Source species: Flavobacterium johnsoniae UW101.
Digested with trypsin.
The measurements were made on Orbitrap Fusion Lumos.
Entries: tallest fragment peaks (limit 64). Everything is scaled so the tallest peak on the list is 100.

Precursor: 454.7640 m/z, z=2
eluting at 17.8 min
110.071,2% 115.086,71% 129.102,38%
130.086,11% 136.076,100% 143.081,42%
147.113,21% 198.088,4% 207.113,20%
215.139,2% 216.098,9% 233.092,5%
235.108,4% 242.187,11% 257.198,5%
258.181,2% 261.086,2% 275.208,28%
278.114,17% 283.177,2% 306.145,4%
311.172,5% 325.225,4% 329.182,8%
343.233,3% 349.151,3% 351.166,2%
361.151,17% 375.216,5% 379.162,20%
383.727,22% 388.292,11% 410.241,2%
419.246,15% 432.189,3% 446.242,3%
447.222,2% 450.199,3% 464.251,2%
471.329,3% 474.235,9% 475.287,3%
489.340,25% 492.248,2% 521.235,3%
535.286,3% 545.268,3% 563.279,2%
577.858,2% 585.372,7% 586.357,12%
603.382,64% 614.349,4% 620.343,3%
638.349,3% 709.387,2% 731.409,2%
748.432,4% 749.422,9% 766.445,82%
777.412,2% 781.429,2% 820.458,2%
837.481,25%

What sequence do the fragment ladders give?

The precursor is at m/z 454.7640, its charge is 2+, and its neutral mass is 907.513 Da.

y series (read from the C-terminus; start 19.018, water plus a proton):
y1 147.113: +128.095 = K
y2 275.208: +128.095 = K
y3 388.292: +113.084 = L/I
y4 489.340: +101.048 = T
y5 603.382: +114.042 = N
y6 766.445: +163.063 = Y
y7 837.481: +71.036 = A
Gap between the last y ion and the whole peptide (MH+): 71.04 = A

Take a proton (1.007) as the start and read the b series from the N-terminus:
b2 143.081: +142.074 = tentatively A + A
b3 306.145: +163.064 = Y
b5 521.235: +215.090 = tentatively N + T, or Q + S, order unknown
Gap from the last b ion to MH+ - H2O: 369.28 = unidentified residues

Matched to AAYNTLKK, 907.513 Da calc. The mass differences alone cannot distinguish L from I.

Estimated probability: 99%
Fragment ions: 115.086 is a2 | 129.102 is y1-H2O | 130.086 is y1-NH3 | 136.076 is imm. Y | 143.081 is b2 | 147.113 is y1 | 198.088 is internal NT-H2O | 207.113 is internal AY-CO | 215.139 is internal TL | 216.098 is internal NT | 235.108 is internal AY | 242.187 is internal LK | 257.198 is y2-H2O | 258.181 is y2-NH3 | 275.208 is y2 | 278.114 is internal YN | 306.145 is b3 | 311.172 is internal NTL-H2O | 325.225 is internal TLK-H2O | 329.182 is internal NTL | 343.233 is internal TLK | 349.151 is internal AYN | 361.151 is internal YNT-H2O | 375.216 is y6-NH3^2+ | 379.162 is internal YNT | 383.727 is y6^2+ | 388.292 is y3 | 410.241 is y7-H2O^2+ | 419.246 is y7^2+ | 450.199 is internal AYNT | 471.329 is y4-H2O | 489.340 is y4 | 492.248 is internal YNTL | 521.235 is b5 | 585.372 is y5-H2O | 586.357 is y5-NH3 | 603.382 is y5 | 748.432 is y6-H2O | 749.422 is y6-NH3 | 766.445 is y6 | 820.458 is y7-NH3 | 837.481 is y7